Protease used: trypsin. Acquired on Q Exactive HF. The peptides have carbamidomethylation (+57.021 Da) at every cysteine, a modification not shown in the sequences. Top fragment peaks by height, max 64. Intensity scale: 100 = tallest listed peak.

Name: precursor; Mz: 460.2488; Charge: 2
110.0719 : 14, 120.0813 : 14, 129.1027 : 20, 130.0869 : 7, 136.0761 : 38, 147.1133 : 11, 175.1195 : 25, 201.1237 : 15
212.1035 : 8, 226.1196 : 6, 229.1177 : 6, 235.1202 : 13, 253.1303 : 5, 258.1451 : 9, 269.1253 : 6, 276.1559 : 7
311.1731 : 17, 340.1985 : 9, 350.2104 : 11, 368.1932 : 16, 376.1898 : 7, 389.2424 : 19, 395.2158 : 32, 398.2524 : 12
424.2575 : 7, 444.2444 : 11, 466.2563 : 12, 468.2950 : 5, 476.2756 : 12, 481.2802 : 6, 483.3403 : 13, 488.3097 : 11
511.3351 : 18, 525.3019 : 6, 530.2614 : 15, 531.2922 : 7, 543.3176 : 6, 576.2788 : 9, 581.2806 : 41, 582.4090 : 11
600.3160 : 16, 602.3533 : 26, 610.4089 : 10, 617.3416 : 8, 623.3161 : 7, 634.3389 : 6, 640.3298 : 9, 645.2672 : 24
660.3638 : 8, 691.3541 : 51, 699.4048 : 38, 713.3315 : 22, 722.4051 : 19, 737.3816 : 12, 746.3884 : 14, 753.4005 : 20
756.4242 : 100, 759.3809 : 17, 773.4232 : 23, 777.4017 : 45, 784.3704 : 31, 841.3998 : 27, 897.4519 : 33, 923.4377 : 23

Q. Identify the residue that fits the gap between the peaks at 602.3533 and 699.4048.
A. The peaks are 97.0515 apart, matching proline (P) with residue mass 97.0528.

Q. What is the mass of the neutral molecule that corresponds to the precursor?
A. 918.483 Da, where the mass equals 2 times (m/z − 1.00728).

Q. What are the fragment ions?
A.
ion	m/z
y1	147.1133
y2	276.1559
y3	389.2424
y4	488.3097
y5	602.3533
y6	699.4048
y6²⁺	350.2104
y7	756.4242
y1-H2O	129.1027
y1-NH3	130.0869
y2-H2O	258.1451
int(GPN)	269.1253
int(PNV)	311.1731
int(GPNV)	368.1932
int(PNVL)	424.2575
immonium Y	136.0761

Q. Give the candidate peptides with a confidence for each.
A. YGPNVLEK (secure, 99%)
Probably mixed in: RQLIVPPHLAHGESGAR (4+, m/z 460.26): y1 175.1195, b3 398.2524, b4 511.3351, y6 576.2788, b5 610.4089, y7 713.3315, y8 784.3704, y9 897.4519